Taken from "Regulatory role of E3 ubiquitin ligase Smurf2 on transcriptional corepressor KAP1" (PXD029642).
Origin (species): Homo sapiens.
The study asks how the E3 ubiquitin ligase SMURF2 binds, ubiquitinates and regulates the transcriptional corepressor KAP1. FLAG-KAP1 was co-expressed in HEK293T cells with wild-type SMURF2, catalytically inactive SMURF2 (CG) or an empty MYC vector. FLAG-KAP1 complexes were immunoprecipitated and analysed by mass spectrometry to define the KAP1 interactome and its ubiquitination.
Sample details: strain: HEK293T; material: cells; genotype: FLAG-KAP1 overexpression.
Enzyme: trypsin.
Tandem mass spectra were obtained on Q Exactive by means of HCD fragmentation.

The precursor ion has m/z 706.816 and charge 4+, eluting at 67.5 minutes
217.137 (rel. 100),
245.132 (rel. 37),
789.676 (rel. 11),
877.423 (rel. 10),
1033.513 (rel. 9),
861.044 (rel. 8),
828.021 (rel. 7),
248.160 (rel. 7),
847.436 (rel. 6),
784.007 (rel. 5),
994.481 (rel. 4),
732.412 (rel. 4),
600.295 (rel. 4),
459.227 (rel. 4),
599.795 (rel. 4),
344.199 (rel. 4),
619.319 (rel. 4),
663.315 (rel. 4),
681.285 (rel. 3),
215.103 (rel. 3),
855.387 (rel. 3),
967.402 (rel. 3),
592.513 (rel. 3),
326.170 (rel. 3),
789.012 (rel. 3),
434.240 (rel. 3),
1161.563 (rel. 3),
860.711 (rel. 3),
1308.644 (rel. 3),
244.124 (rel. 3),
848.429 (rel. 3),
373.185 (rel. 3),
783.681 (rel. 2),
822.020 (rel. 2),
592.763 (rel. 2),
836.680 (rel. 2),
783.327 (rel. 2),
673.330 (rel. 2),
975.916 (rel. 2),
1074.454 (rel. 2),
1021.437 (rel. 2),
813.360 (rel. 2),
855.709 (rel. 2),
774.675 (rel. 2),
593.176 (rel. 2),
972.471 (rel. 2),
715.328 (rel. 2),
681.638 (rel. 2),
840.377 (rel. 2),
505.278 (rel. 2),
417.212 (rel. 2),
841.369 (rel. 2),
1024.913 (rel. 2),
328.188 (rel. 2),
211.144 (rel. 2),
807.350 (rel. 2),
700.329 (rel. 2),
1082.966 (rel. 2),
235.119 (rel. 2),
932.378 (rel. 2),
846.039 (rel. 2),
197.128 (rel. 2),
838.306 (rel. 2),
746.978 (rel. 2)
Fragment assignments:
| m/z | ion |
|---|---|
| 197.128 | internal-PV |
| 215.103 | internal-VD |
| 217.137 | a2 |
| 235.119 | internal-PH |
| 245.132 | b2 |
| 248.160 | y2 |
| 328.188 | internal-IVD |
| 344.199 | b3 |
| 417.212 | y3-NH3 |
| 434.240 | y3 |
| 459.227 | b4 |
| 505.278 | y4 |
| 619.319 | y5 |
| 663.315 | y16+++ |
| 732.412 | y6 |
| 847.436 | y7 |
| 860.711 | y21+++ |
| 861.044 | y21+++ isotope |
| 877.423 | y14++ |
| 994.481 | y16++ |
| 1033.513 | y8 |
| 1161.563 | y9 |
| 1308.644 | y10 |
Sequence: MIVDPVEPHGEMKFQWDLNAWTK with an iron(III) ion in place of three protons (+52.911 Da); the site is not settled (90%)
Protein's organism: Homo sapiens | Neutral mass: 2823.235 Da